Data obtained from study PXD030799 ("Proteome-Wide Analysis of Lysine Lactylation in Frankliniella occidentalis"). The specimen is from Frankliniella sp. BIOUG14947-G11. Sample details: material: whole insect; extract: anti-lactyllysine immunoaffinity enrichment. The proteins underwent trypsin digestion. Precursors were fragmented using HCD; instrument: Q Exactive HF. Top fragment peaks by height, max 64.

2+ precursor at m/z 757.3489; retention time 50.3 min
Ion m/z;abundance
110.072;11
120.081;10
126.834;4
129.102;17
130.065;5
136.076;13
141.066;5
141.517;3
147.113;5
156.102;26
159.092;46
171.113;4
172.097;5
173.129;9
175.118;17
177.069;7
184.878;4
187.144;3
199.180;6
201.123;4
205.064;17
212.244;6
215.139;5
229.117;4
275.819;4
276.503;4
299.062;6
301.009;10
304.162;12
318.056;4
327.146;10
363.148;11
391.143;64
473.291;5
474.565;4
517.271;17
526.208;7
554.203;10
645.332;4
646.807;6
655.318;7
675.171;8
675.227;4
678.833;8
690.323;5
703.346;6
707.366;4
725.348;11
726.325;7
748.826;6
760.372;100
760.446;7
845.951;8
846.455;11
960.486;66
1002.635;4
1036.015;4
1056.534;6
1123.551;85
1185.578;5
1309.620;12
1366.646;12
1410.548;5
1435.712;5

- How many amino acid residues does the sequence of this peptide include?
  The peptide has 11 residues.

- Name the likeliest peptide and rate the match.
  M(ox)GWYK(lac)GWNVER
Certainty: 90%
Could also be: none

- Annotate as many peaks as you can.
  136.08 (imm(Y)), 141.07 (b2-CH4SO), 159.09 (imm(W)), 175.12 (y1), 177.07 (a2), 201.12 (int(VE-CO)), 205.06 (b2), 229.12 (int(VE)), 304.16 (y2), 327.15 (b3-CH4SO), 363.15 (a3), 391.14 (b3), 517.27 (y4), 526.21 (a4), 554.20 (b4), 646.81 (y9-NH3 2+), 655.32 (y9 2+), 690.32 (b5-CH4SO), 703.35 (y5), 725.35 (p-CH4SO 2+), 748.83 (p-NH3 2+), 760.37 (y6), 960.49 (y7), 1123.55 (y8), 1309.62 (y9), 1366.65 (y10)